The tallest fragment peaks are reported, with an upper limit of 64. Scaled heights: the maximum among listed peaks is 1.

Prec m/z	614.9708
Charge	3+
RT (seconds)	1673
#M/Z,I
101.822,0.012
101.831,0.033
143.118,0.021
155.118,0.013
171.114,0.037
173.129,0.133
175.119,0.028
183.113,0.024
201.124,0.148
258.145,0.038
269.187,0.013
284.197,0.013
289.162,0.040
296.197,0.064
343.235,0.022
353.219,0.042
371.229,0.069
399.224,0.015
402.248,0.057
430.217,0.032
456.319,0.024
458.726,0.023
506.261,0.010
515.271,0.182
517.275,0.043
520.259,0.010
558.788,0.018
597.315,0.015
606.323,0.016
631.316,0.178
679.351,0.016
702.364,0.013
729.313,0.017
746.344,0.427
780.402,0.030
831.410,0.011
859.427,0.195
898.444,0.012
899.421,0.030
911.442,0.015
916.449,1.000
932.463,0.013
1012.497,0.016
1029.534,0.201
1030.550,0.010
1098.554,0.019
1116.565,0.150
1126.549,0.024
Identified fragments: 175.119 [y1]; 679.351 [y5]; 780.402 [y6]; 911.442 [y7]; 1012.497 [y8]; 702.364 [b6]; 831.410 [b7]; 932.463 [b8]
Ranking:
* NRLGFNETMTNNYLR: fairly high, 90%
PTMs: none
Explained intensity: 4%
Bonds covered: 6 of 14
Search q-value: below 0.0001
Protein: Gliding motility-associated lipoprotein GldJ (Celly_2068, F0REB5)
Position in protein: 140-154
Species: Cellulophaga lytica
Measured neutral mass: 1841.891 Da
Residues the ladder does not order: N1-N6, N11-L14

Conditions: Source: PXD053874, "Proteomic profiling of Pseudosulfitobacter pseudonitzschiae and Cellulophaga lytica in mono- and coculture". Organisms in this study: Cellulophaga lytica and Pseudosulfitobacter pseudonitzschiae. Experimental condition: material: cells from agar colonies; medium: RMAR agar (1.2% agar). Digestion protease: trypsin. How were the spectra acquired? On Orbitrap Exploris 480, using HCD.